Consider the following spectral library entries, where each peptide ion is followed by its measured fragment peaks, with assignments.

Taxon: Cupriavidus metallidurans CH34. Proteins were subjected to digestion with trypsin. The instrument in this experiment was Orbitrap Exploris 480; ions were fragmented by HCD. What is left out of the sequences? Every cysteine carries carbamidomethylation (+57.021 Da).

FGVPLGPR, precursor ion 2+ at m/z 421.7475
91.054[43]
101.071[19]
101.107[14]
102.055[15]
110.071[11]
119.049[68]
120.081[223] immonium F
129.102[188]
129.114[13] immonium R
130.086[93]
136.064[13]
136.075[1000]
141.102[91]
143.118[89]
147.044[85]
147.113[193]
148.076[40]
155.082[11]
157.134[45]
169.097[75]
171.113[25]
173.093[13]
175.118[44] y1
177.102[17] a2
183.149[32]
185.092[34]
186.123[18]
193.097[63]
205.096[74] b2
211.144[15]
213.087[246]
221.092[143]
268.167[18]
270.170[68] y5(2+)
276.170[40] a3
283.667[16]
294.181[392]
294.223[16]
312.167[21] y3-17
321.659[11]
329.192[43] y3
359.240[19]
360.153[59]
361.158[66]
379.174[15]
409.203[42]
410.212[46]
442.278[33] y4
463.258[18]
470.277[14]
487.293[20]
488.249[13]
489.252[30]
490.255[32]
506.259[150]
507.263[283]
508.265[303]
539.330[208] y5
554.334[15]
620.344[17]
676.357[12]
677.367[57]
678.373[106]
695.425[29] y7
Confidence: almost certain

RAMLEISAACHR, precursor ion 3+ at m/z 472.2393
147.112[304]
155.082[100]
157.133[390]
158.093[121] y1-17
159.076[91]
171.113[153]
173.092[108]
173.129[94]
175.119[789] y1
185.128[275]
185.164[312]
186.125[122]
187.144[209]
195.077[140]
197.129[137]
201.124[139]
212.104[91]
212.140[135]
213.162[152]
215.138[347]
218.150[131]
230.079[93]
230.150[95]
240.135[100]
242.150[128]
272.127[86] y4(2+)
272.164[145]
273.163[120]
312.175[105] y2
342.174[102]
343.196[158] int ISAA
344.198[242]
351.164[91] y6(2+)
359.189[125] b3
375.234[121]
436.258[121]
444.282[145]
454.284[332]
455.259[190]
487.261[166] int MLEI
490.263[92]
543.244[296] y4
548.278[230]
559.284[93]
573.319[249] a5
575.284[123]
601.312[1000] b5
603.340[184]
614.280[290] y5
645.355[104]
646.326[160]
661.366[124]
701.313[611] y6
702.307[208]
714.401[142] b6
715.388[105]
729.388[209]
732.400[411]
740.408[175]
759.406[141]
760.393[173]
783.407[92] b7-18
811.452[107]
814.403[107] y7
Confidence: almost certain